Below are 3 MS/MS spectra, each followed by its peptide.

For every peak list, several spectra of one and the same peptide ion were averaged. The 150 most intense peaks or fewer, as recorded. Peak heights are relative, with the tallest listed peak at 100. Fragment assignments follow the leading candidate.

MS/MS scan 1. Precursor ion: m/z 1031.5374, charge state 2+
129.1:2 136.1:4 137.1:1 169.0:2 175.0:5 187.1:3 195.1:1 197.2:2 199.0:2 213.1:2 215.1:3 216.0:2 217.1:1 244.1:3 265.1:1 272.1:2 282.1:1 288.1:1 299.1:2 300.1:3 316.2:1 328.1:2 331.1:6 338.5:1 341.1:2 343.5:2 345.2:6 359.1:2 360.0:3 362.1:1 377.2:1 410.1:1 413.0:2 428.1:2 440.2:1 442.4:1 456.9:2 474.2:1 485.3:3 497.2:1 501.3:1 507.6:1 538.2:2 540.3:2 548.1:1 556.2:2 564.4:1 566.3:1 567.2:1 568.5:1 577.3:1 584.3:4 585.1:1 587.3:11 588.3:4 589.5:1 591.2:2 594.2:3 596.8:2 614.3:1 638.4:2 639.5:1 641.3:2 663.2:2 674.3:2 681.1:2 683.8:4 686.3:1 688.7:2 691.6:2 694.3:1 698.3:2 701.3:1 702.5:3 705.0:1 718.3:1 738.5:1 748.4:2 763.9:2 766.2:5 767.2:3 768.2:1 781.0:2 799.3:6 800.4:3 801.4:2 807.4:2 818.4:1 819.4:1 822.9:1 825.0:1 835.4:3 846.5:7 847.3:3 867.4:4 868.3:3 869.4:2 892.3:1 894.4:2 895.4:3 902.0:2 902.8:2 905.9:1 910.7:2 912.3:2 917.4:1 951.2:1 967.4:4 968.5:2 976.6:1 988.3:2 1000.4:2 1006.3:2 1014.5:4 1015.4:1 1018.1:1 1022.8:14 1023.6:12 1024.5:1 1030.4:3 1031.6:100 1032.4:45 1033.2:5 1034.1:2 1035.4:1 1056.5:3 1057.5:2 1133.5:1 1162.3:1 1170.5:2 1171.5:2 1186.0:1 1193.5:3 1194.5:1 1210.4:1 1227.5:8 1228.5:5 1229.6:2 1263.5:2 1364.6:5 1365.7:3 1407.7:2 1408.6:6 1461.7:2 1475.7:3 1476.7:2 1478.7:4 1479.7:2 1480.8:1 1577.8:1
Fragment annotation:
ion	m/z
y1	175.0
y2	288.1
y3	345.2
y4	474.2
y5	587.3
y7	799.3
y8	912.3
y10	1056.5
y11	1170.5
y12	1227.5
y12^2+	614.3
y13	1364.6
y14	1478.7
y15	1577.8
b4	485.3
b5	584.3
b6	698.3
b7	835.4
b8	892.3
b12	1263.5
b14	1475.7
y3-NH3	328.1
y8-NH3	895.4
b5-H2O	566.3
b7-NH3	818.4
b11-NH3	1133.5
a7	807.4
precursor-H2O^2+	1022.8
y5 isotope	588.3
y7 isotope	800.4
y10 isotope	1057.5
y11 isotope	1171.5
y12 isotope	1228.5
y13 isotope	1365.7
b14 isotope	1476.7
y14 isotope	1479.7
Sequence: KLQDVNHGNGSLPDIEGIR
Assignment confidence: 99%
Other candidates: none close
Elemental formula: C87H144N28O30
Intensity explained: 24%
Order taken from the database: K1-D4, G10-S11, P13-D14

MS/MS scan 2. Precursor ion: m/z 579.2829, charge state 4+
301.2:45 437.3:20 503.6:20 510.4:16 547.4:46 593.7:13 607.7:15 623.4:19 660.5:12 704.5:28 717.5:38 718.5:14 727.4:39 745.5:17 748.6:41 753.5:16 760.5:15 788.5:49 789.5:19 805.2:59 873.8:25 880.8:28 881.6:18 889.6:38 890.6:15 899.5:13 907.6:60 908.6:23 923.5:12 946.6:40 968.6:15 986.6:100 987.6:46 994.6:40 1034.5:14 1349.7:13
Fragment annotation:
ion	m/z
y5	547.4
y6	660.5
y7	717.5
y8	788.5
y9	889.6
y10	986.6
y15^2+	748.6
y16^2+	805.2
y17^2+	873.8
y21^3+	753.5
y10-H2O	968.6
b13-H2O^2+	704.5
y7 isotope	718.5
y8 isotope	789.5
y9 isotope	890.6
y10 isotope	987.6
Sequence: GGYQYHLDLSGHPTAGIGDDIK
Assignment confidence: 90%
Other candidates: none close
Elemental formula: C102H152N28O34
Intensity explained: 54%
Order taken from the database: G2-Y5, D8-H12, G18-K22

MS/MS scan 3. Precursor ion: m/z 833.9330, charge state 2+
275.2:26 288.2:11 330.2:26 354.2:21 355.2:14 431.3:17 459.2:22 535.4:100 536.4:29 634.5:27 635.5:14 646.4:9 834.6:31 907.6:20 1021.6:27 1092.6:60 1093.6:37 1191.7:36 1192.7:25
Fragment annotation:
ion	m/z
y3	275.2
y5	535.4
y6	634.5
y8	907.6
y9	1021.6
y10	1092.6
y11	1191.7
b7	646.4
y4-H2O	354.2
y5 isotope	536.4
y6 isotope	635.5
y10 isotope	1093.6
y11 isotope	1192.7
Sequence: GAVTFVANSWVYPAGK
Assignment confidence: 90%
Other candidates: none close
Elemental formula: C79H115N19O21
Intensity explained: 78%
Order taken from the database: G1-F5, S9-W10, Y12-P13, A14-K16

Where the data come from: The sample material stems from Zea mays. Fragmentation | HCD. Fragments were measured at unit resolution, so match them within 0.5 m/z.